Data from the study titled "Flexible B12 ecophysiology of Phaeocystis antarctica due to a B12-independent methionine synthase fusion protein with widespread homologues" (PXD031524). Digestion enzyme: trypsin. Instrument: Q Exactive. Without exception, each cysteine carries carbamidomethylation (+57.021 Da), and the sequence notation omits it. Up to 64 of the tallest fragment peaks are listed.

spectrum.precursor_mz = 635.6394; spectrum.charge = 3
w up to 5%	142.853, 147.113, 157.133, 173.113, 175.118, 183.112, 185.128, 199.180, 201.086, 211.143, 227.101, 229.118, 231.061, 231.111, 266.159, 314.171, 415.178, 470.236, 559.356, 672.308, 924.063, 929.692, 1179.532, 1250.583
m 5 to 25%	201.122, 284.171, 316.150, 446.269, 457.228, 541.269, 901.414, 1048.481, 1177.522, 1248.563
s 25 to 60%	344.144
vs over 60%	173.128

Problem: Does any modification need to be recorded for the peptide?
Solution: No modification to report.

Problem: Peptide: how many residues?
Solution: Its length is 17 residues.

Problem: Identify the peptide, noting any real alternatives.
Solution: SIDDLIAEFTQMAADHK - firm

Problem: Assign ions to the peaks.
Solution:
m/z 147.113: y1
m/z 157.133: IA-CO internal
m/z 173.128: a2
m/z 183.112: b2-H2O
m/z 185.128: IA internal
m/z 201.086: AE internal
m/z 201.122: b2
m/z 229.118: ID internal
m/z 231.061: DD internal
m/z 266.159: y2-H2O
m/z 284.171: y2
m/z 314.171: IAE internal
m/z 316.150: b3
m/z 344.144: IDD internal
m/z 457.228: IDDL internal
m/z 470.236: y4
m/z 541.269: y5
m/z 672.308: y6
m/z 901.414: y8
m/z 1048.481: y9
m/z 1177.522: y10
m/z 1248.563: y11

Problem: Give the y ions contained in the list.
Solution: y1, y2, y4, y5, y6, y8, y9, y10 and y11.

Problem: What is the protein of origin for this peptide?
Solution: threonine--tRNA ligase (PANT1444_LOCUS21750, A0A7S0I657), residues 323 to 339 (shared; other genes: 1).